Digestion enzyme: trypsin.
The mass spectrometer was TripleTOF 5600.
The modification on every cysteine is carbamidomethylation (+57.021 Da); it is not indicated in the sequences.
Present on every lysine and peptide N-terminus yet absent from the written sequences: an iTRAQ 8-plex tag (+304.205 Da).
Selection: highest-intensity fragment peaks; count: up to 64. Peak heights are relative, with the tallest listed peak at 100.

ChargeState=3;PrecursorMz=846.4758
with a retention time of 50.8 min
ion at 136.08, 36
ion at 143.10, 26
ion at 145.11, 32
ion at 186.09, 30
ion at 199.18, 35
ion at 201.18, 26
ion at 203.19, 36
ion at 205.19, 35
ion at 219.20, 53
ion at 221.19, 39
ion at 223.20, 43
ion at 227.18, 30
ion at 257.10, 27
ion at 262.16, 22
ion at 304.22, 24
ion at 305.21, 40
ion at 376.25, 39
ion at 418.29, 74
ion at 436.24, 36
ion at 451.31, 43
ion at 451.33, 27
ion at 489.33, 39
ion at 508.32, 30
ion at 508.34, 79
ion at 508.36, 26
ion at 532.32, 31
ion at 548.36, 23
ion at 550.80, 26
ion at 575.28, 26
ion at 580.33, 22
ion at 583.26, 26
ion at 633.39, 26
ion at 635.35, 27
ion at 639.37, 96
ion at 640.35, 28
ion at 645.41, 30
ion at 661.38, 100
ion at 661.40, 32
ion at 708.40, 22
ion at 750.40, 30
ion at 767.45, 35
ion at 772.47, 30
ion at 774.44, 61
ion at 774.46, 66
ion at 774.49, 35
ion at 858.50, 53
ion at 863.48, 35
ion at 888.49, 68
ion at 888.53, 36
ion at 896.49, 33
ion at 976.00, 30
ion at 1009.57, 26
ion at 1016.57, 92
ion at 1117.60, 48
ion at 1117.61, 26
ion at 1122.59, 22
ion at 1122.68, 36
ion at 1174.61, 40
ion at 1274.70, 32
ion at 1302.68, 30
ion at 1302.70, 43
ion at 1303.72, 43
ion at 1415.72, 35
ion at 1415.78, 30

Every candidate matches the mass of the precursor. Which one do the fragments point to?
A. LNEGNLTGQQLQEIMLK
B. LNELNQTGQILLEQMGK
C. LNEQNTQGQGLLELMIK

Pick B, LNELNQTGQILLEQMGK. Matched b and y ion counts: 2 for A, 12 for B and 3 for C.

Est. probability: 0.99
Assigned peaks: b3 (661.38); y3 (639.37); b6 (1016.57); y2 (508.34); b1 (418.29); b4 (774.46); b9 (1302.70); tag ion (305.21); y4 (767.45); y5 (896.49); a9 (1274.70); y4-NH3 (750.40); b10 (1415.78); y6 (1009.57); a3 (633.39); b7 (1117.61)